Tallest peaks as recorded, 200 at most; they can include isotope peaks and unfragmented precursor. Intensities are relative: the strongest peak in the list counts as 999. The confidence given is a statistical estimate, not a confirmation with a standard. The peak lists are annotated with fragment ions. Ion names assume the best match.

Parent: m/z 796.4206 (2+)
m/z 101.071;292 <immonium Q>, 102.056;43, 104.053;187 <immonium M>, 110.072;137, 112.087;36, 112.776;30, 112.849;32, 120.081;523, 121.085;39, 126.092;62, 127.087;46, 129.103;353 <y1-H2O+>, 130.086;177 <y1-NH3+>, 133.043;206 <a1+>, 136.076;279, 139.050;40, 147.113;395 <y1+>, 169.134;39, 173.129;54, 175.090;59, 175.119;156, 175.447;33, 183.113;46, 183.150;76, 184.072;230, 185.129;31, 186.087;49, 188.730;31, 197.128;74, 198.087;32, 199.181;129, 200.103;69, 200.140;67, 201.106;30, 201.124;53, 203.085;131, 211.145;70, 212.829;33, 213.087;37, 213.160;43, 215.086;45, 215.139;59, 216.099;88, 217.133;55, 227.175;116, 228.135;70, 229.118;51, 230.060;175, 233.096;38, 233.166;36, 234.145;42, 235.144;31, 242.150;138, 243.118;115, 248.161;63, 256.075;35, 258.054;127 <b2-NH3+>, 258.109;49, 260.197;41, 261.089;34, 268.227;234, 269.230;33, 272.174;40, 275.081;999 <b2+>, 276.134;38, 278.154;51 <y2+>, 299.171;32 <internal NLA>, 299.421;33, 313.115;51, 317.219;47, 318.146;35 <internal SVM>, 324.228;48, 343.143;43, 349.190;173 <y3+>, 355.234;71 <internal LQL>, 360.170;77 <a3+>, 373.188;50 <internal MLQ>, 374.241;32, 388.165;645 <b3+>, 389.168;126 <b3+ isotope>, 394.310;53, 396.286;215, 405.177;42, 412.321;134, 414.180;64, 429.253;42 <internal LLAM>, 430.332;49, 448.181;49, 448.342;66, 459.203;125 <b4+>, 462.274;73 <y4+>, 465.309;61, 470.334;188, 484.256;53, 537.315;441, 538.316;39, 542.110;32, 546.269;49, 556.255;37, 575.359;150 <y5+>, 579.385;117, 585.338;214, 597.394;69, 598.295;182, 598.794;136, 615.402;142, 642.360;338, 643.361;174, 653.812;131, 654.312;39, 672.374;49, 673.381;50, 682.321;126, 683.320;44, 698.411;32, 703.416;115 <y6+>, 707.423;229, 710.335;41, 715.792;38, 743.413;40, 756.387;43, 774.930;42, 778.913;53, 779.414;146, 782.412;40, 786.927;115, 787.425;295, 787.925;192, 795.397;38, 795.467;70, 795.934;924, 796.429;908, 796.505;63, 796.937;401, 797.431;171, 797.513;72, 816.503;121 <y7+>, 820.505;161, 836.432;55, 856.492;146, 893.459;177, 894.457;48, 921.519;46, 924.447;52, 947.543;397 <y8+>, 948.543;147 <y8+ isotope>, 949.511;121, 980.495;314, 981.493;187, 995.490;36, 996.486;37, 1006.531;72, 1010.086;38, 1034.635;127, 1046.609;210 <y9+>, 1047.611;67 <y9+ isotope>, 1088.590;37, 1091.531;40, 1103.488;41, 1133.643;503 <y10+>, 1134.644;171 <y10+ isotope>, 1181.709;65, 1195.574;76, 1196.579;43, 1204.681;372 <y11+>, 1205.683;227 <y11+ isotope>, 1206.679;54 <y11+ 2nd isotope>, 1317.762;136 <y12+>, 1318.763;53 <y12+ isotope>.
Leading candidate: C(+57.02)NLASVMLQLLAMK
Match probability: 99%
Runners-up: none found
Modifications: carbamidomethylation on C1
Molecular formula: C68H122N18O19S3
Monoisotopic mass: 1590.8296 Da
Share of listed intensity explained: 33%
Bond coverage: 12 of 13
From protein: ATP-dependent RNA helicase DHX33 (DHX33, Q9H6R0)
Protein positions: 437-450
Species: Homo sapiens

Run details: Derived from Homo sapiens. The sample: material: kidney tissue; method: LC-MS/MS, Q Exactive HF. Digested with trypsin. Fragmented by HCD.